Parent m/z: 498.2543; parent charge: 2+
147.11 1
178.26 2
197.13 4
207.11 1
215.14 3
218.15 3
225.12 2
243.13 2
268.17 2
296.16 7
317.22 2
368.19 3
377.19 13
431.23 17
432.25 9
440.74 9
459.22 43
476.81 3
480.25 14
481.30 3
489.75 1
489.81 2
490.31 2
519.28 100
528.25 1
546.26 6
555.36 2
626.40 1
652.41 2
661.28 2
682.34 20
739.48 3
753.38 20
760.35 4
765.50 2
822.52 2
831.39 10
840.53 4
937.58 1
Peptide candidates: {"EIAYSDVAK": 0.99}
Bond coverage: 7 of 8
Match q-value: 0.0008
Protein: Chloride intracellular channel protein 4 (CLIC4, Q9Y696)
Taxon: Homo sapiens
Precursor neutral mass: 994.494 Da
Order not shown by the fragments: E1-I2
Peaks accounted for:
147.11  y1
215.14  a2
218.15  y2
225.12  b2-H2O
243.13  b2
296.16  b3-H2O
317.22  y3
368.19  y7-H2O 2+
377.19  y7 2+
432.25  y4
459.22  b4-H2O
519.28  y5
546.26  b5-H2O
661.28  b6-H2O
682.34  y6
753.38  y7
760.35  b7-H2O
831.39  b8-H2O

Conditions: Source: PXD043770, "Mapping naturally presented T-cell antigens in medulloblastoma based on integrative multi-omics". The sample comes from Homo sapiens. Experimental condition: material: brain tumor tissue; clinical group: medulloblastoma; extract: HLA class I immunoprecipitation (W6/32). No protease digestion was performed before the peptides were measured. Data were collected with CID fragmentation on Orbitrap Fusion Lumos.